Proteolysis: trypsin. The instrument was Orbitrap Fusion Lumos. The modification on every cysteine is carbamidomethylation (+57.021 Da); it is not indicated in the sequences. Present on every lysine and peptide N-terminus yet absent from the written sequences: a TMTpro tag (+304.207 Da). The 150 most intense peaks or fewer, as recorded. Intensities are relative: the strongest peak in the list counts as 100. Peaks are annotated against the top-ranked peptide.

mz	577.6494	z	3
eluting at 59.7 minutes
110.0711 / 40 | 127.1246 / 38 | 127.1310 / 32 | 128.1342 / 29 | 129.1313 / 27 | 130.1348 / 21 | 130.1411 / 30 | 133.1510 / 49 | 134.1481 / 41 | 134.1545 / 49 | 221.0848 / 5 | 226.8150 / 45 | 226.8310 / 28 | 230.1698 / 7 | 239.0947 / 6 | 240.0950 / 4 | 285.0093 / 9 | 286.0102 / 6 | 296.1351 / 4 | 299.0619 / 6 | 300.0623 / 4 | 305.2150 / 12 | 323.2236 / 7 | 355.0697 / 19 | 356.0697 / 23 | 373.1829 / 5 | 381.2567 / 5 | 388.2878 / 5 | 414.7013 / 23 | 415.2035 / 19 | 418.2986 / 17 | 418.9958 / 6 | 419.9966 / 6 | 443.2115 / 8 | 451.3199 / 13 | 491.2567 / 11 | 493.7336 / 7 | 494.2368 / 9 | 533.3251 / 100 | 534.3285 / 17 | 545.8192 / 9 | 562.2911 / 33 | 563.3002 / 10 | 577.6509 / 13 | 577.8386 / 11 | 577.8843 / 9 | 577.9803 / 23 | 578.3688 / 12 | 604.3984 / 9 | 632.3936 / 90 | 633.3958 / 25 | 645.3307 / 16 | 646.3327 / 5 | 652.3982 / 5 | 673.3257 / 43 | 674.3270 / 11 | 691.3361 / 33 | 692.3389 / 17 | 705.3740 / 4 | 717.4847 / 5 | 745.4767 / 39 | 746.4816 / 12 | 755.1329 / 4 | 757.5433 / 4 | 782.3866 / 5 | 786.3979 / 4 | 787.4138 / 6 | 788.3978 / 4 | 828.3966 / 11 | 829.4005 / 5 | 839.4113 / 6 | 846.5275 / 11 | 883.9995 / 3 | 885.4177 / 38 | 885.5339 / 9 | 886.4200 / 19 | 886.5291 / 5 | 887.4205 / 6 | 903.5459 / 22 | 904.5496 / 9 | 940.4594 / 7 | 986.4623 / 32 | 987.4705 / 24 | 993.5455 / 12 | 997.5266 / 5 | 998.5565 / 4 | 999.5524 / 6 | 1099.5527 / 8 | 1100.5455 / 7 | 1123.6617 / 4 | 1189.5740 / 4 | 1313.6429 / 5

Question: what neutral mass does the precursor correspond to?
1729.926 Da, where the mass equals 3 times (m/z − 1.00728).

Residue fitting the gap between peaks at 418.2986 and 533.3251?
Gap of 115.0265 observed, consistent with residue mass 115.0269 for aspartate (D).

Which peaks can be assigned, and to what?
533.3251 [b2] | 632.3936 [b3] | 134.1545 [reporter ion] | 133.1510 [reporter ion] | 673.3257 [y6-H2O] | 134.1481 [reporter ion] | 110.0711 [immonium H] | 745.4767 [b4] | 127.1246 [reporter ion] | 885.4177 [y8] | 691.3361 [y6] | 562.2911 [y5] | 986.4623 [y9] | 127.1310 [reporter ion] | 130.1411 [reporter ion] | 128.1342 [reporter ion] | 129.1313 [reporter ion] | 633.3958 [b3 isotope] | 987.4705 [y9 isotope] | 577.9803 [precursor³⁺ isotope] | 414.7013 [y7²⁺] | 903.5459 [b6] | 130.1348 [reporter ion] | 415.2035 [y7²⁺ isotope] | 886.4200 [y8 isotope] | 692.3389 [y6 isotope] | 534.3285 [b2 isotope] | 418.2986 [b1] | 577.6509 [precursor³⁺] | 305.2150 [tag ion] | 746.4816 [b4 isotope] | 674.3270 [y6-H2O isotope] | 828.3966 [y7] | 846.5275 [b5] | 491.2567 [y4] | 604.3984 [a3] | 885.5339 [b6-H2O] | 904.5496 [b6 isotope] | 1099.5527 [y10] | 443.2115 [y8²⁺] | 493.7336 [y9²⁺] | 887.4205 [y8 2nd isotope] | 1313.6429 [y12] | 829.4005 [y7 isotope] | 373.1829 [y3-NH3] | 717.4847 [a4] | 296.1351 [internal TGH]

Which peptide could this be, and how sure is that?
  LDVLTGHT[+27.9949]ATNTR [0.90]

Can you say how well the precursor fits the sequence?
The calculated m/z equals 577.6501; accordingly, the error equals -1.1 ppm.

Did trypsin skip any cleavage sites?
Zero missed sites.